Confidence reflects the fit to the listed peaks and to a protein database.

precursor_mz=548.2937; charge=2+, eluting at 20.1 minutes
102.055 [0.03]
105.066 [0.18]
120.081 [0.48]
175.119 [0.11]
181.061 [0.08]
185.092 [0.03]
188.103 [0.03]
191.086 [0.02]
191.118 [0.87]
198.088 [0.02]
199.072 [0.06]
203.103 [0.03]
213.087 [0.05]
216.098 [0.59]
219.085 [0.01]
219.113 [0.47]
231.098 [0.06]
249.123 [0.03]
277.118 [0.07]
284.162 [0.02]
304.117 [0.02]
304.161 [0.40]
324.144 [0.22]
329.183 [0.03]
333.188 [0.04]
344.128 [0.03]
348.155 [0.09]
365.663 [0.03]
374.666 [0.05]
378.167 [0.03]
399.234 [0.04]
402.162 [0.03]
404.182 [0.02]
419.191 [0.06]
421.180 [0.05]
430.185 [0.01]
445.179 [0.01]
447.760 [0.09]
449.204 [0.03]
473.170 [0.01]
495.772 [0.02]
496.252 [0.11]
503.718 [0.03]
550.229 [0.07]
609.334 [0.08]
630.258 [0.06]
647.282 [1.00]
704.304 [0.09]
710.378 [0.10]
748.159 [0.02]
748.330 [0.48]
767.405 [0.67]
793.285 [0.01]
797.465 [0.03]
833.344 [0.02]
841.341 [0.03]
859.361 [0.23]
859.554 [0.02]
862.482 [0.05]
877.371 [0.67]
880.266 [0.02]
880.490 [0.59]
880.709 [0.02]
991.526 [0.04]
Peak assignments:
ion	m/z
y7	767.41
b2	216.10
y8	880.49
y4	496.25
y1	175.12
y6	710.38
y5	609.33
b2-NH3	199.07
y8-H2O	862.48
y9-NH3	991.53
y3	333.19
b3	329.18
a2	188.10
y9-H2O++	495.77
b2-H2O	198.09
Leading candidate: SQIGTLYGTR
Confidence: very strong
Error: +0.8 ppm; Cleavages seen: 7 of 9; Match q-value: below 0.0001; Organism: Akkermansia muciniphila; Order not shown by the fragments: S1-Q2, G8-T9
Probably co-isolated: AFETPMDER (2+), giving b2 219.11, y2 304.16, b3 348.16, y3 419.19, b4 449.20, y4 550.23, y5 647.28, y6 748.33, y7 877.37

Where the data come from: Sample: Akkermansia muciniphila ATCC BAA-835. Conditions of this sample: strain: MucT (ATCC BAA-835); material: cells; medium: basal medium; treatment: vehicle control; time: 12 h. Digest: trypsin. Mass spectrometer: Orbitrap Exploris 480. Fragmentation method: HCD.